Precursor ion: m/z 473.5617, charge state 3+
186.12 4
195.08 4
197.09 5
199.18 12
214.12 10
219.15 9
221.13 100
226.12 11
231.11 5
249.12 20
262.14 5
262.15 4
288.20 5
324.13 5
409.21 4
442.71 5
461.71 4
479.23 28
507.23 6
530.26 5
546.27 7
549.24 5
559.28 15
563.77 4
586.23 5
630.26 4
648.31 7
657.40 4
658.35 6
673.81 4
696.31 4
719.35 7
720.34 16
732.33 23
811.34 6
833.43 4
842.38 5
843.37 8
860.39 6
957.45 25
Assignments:
- a_2, 221.13
- y_8^2+, 479.23
- y_8, 957.45
- y_6, 732.33
- b_2, 249.12
- b_5, 559.28
- internal-PQ, 226.12
- internal-VN, 214.12
- y_7-NH3, 843.37
- y_4, 546.27
- y_7, 860.39
- internal-PQGEH, 549.24
- y_2, 262.14
- y_7-H2O, 842.38
- internal-GEH, 324.13
- b_2-H2O, 231.11
- internal-VN-CO, 186.12
- y_3, 409.21
- internal-PQGEHF, 696.31
Rank 1: TFVNPQGEHFDK
Estimated confidence: 99%
Modifications: none
Molecular formula: C64H91N17O20
Precursor error: +0.5 ppm
Explained intensity: 70%
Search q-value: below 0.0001

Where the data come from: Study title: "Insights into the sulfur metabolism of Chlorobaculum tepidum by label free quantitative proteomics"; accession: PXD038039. The sample is from Chlorobaculum tepidum TLS. Experimental condition: material: whole cell lysate; time: 40 hours post incubation. The protease here was trypsin. Precursors were fragmented using HCD.